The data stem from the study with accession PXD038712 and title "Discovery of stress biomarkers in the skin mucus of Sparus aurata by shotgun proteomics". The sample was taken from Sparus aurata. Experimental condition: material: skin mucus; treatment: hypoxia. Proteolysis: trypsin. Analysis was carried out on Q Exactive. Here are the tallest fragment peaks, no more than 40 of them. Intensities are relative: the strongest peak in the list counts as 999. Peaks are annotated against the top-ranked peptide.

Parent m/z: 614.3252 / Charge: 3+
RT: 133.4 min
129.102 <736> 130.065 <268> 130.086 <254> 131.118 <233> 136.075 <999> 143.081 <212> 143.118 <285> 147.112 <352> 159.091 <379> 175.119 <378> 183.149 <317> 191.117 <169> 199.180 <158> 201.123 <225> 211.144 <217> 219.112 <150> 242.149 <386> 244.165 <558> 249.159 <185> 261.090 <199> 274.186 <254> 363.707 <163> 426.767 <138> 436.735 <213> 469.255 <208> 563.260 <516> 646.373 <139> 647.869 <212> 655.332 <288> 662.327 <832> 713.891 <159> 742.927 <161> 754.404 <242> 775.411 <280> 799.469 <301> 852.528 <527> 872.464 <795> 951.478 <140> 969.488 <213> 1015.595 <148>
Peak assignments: y1 at 175.119, y2 at 274.186, y4 at 563.260, y5 at 662.327, y6 at 775.411, y7 at 872.464, y7++ at 436.735, b2 at 219.112, b4 at 469.255, b5 at 655.332, b6 at 754.404, b8 at 969.488, b8-H2O at 951.478, a2 at 191.117, PL-CO internal at 183.149, PL internal at 211.144, immonium W at 159.091
Proposed sequence: AFIHWVSQPLVC(cam)EVR (99%)
Mods: carbamidomethylation on C12
Formula: C85H129N23O21S
Precursor mass error: +4.5 ppm
Matched intensity: 44%
Backbone bonds with an ion: 10 of 14
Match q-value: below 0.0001
From protein: Glutamine--tRNA ligase (QARS1, A0A671WX03)
Position in protein: 675-689
Taxon: Sparus aurata